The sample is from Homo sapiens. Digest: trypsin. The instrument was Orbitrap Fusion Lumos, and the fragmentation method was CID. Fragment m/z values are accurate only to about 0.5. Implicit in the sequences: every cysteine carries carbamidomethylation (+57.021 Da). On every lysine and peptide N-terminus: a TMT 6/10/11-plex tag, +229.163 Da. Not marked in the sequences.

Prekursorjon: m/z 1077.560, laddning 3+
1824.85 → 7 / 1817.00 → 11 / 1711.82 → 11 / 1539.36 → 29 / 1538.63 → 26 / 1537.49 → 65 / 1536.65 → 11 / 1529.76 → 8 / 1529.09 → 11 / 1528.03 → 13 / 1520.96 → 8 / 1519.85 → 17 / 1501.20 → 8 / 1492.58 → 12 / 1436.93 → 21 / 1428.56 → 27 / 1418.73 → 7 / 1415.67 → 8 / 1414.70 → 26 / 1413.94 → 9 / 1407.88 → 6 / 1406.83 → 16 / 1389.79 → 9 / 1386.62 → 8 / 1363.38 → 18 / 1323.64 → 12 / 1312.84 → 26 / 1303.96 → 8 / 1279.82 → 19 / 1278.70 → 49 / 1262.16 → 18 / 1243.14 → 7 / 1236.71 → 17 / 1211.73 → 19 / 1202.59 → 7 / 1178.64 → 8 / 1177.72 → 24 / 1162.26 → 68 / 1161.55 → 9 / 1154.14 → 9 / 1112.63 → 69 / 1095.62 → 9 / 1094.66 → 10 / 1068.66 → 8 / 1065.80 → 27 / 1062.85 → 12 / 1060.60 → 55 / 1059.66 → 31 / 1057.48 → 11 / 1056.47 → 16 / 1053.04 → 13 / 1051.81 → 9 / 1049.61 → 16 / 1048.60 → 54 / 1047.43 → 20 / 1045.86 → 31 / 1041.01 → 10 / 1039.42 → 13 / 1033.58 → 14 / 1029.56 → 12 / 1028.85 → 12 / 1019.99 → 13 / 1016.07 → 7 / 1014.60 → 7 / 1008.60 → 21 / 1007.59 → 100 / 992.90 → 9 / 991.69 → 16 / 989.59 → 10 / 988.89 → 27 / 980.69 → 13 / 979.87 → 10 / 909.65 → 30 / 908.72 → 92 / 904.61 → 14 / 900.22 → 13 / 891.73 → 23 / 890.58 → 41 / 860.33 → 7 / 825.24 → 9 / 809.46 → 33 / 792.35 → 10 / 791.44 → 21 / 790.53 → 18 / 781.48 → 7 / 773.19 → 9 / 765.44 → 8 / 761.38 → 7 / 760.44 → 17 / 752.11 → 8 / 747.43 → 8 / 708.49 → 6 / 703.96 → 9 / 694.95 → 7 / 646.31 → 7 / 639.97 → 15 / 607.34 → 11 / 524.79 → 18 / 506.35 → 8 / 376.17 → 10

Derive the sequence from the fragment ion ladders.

Precursor at m/z 1077.560 and 3+, hence neutral mass 3229.658 Da.

y series, reading in from the C-terminus, initial value water plus a proton (19.018):
y1 376.17: +357.15 = K(+229.16)
y3 790.53: +414.36 = possibly G + K(+229.16)
y4 904.61: +114.08 = N
y5 991.69: +87.08 = S
y6 1048.60: +56.91 = G
y7 1177.72: +129.12 = E
y8 1278.70: +100.98 = T
y9 1406.83: +128.13 = Q
y10 1519.85: +113.02 = L/I
y 1817.00: +297.15 = possibly C(+57.02) + H
Gap between the last y ion and the whole peptide (MH+): 1413.67 = an unresolved gap

We read the b series from the N-terminus, starting from a proton (1.007):
b2 506.35: +505.34 = possibly E + F, or E + M(+15.99), or L/I + Y, after taking off the terminal +229.16
b3 607.34: +100.99 = T
b4 708.49: +101.15 = T
b5 809.46: +100.97 = T
b7 1007.59: +198.13 = possibly P + T, or V + V
b8 1094.66: +87.07 = S
b10 1414.70: +320.04 = tentatively C(+57.02) + C(+57.02)
b 1711.82: +297.12 = possibly C(+57.02) + H
b 1824.85: +113.03 = L/I

Combined: [505.34 Da]TTT[198.13 Da]S[320.04 Da][297.12 Da]LQTEGSN[414.36 Da]K. These steps give only the mass of each gap. Mass does not tell L from I, so L stands for either.

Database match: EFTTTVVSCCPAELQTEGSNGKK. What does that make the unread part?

- (+229.16)-EF: calculated 505.274, observed 505.34
- VV: calculated 198.137, observed 198.13
- C(+57.02)C(+57.02): calculated 320.061, observed 320.04
- PAE: calculated 297.132, observed 297.12
- GK(+229.16): calculated 414.279, observed 414.36
Calculated mass 3229.657 Da; observed 3229.658 Da.

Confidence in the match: 0.99
Annotation:
376.17: y1
790.53: y3
904.61: y4
991.69: y5
1048.60: y6
1177.72: y7
1278.70: y8
639.97: y8++
1406.83: y9
703.96: y9++
1519.85: y10
760.44: y10++
825.24: y11++
860.33: y12++
1817.00: y13
1112.63: y16++
1162.26: y17++
1211.73: y18++
1262.16: y19++
1312.84: y20++
1363.38: y21++
1436.93: y22++
506.35: b2
607.34: b3
708.49: b4
809.46: b5
1007.59: b7
1094.66: b8
1414.70: b10
1711.82: b13
1824.85: b14
1389.79: y9-NH3
694.95: y9-H2O++
900.22: y13-H2O++
1202.59: y18-H2O++
791.44: b5-H2O
890.58: b6-H2O
1236.71: b9-H2O
747.43: b11-H2O++
781.48: a5
792.35: b5-H2O 13C
891.73: b6-H2O 13C
1008.60: b7 13C
1049.61: y6 13C
1095.62: b8 13C
1178.64: y7 13C
1279.82: y8 13C
1407.88: y9 13C
1415.67: b10 13C
1520.96: y10 13C